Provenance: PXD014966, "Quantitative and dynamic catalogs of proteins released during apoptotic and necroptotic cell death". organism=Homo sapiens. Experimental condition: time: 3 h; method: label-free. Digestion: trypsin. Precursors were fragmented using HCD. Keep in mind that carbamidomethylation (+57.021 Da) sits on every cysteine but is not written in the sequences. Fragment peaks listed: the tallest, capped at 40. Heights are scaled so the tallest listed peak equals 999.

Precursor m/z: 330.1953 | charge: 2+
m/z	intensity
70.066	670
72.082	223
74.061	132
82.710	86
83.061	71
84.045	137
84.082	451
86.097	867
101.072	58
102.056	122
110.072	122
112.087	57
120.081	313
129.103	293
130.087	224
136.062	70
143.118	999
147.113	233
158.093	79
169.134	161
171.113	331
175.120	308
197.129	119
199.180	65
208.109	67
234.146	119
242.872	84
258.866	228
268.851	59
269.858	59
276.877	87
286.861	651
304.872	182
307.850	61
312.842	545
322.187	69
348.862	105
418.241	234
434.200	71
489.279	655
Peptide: GLAGSVR, 80% or other, 20%
Annotated peaks:
m/z 72.082: immonium V
m/z 86.097: immonium L/I
m/z 112.087: immonium R-NH3
m/z 143.118: a2
m/z 158.093: y1-NH3
m/z 171.113: b2
m/z 175.120: y1
m/z 418.241: y4
m/z 489.279: y5